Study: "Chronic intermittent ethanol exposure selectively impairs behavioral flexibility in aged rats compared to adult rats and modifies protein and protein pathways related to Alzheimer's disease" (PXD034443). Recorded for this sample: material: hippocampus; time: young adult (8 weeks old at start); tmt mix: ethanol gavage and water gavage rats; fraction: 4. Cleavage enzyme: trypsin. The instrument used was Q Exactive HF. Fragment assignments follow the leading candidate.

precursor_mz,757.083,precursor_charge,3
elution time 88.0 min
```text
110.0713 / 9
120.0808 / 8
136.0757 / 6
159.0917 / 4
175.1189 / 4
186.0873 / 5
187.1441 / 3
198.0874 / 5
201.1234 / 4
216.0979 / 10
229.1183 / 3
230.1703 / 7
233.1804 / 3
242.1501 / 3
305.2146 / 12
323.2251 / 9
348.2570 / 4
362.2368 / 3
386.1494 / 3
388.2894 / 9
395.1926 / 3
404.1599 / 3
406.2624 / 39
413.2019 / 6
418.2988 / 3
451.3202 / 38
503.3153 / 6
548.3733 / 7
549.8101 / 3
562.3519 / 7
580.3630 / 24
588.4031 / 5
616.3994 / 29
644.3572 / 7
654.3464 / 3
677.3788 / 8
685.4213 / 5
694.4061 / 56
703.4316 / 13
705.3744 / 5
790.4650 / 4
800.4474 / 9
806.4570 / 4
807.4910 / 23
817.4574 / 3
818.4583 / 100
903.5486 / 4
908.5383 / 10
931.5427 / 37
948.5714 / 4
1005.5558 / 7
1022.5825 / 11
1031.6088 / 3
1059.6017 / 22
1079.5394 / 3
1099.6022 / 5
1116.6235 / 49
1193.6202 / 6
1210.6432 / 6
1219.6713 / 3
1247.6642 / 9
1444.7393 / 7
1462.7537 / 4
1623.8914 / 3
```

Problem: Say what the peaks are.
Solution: 451.3202 is y1 | 580.3630 is y2 | 694.4061 is y3 | 807.4910 is y4 | 908.5383 is y5 | 1022.5825 is y6 | 1210.6432 is y8 | 406.2624 is b1 | 503.3153 is b2 | 616.3994 is b3 | 703.4316 is b4 | 818.4583 is b5 | 931.5427 is b6 | 1059.6017 is b7 | 1116.6235 is b8 | 1247.6642 is b9 | 1462.7537 is b11 | 562.3519 is y2-18 | 677.3788 is y3-17 | 790.4650 is y4-17 | 1005.5558 is y6-17 | 1193.6202 is y8-17 | 685.4213 is b4-18 | 800.4474 is b5-18 | 1099.6022 is b8-17 | 1444.7393 is b11-18 | 588.4031 is a3 | 903.5486 is a6 | 1031.6088 is a7 | 1219.6713 is a9 | 186.0873 is int. QG | 198.0874 is int. NT-18 | 201.1234 is int. LS | 216.0979 is int. NT | 229.1183 is int. DL | 242.1501 is int. LQ | 404.1599 is int. GMNT | 413.2019 is int. PLSD | 654.3464 is int. PLSDLQ | 305.2146 is intact tag

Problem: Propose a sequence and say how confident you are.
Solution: [+304.2071]-TPLSDLQGMNTLNEK[+304.2071]
Certainty: very high

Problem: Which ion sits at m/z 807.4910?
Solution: The peak at m/z 807.4910 is the ion y4, which here means the last 4 residues (LNEK), charge 1+.